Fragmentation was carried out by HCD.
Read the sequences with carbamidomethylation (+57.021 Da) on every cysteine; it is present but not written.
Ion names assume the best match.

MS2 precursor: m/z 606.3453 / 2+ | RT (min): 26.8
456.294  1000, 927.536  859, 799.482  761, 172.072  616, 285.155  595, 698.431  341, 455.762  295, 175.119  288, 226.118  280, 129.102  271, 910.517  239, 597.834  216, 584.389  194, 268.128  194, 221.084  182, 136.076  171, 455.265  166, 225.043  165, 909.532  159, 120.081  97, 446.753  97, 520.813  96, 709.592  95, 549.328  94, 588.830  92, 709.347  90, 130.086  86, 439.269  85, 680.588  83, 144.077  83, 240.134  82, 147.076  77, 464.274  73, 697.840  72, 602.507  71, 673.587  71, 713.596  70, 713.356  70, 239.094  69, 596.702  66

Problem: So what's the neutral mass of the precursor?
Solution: 1210.676 Da, calculated as (m/z − 1.00728) × 2.

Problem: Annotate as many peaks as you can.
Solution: 456.294 -> y4+, 927.536 -> y8+, 799.482 -> y7+, 172.072 -> b2+, 285.155 -> b3+, 698.431 -> y6+, 455.762 -> y8-NH3++, 175.119 -> y1+, 910.517 -> y8-NH3+, 597.834 -> p-NH3++, 584.389 -> y5+, 268.128 -> b3-NH3+, 455.265 -> y8-H2O++, 909.532 -> y8-H2O+, 520.813 -> y9++, 549.328 -> y10++, 439.269 -> y4-NH3+, 144.077 -> a2+, 464.274 -> y8++

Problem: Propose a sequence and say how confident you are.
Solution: NGIQTNKPALR
Estimated confidence: 99%

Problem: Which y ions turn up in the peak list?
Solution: y1, y4, y5, y6, y7, y8, y9 and y10.

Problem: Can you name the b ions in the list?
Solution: b2 and b3.

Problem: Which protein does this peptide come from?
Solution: Syntaxin-5 (STX5, Q13190), residues 76 to 86.

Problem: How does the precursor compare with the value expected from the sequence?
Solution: Compared with the calculated m/z (606.3464), the error amounts to -1.8 ppm.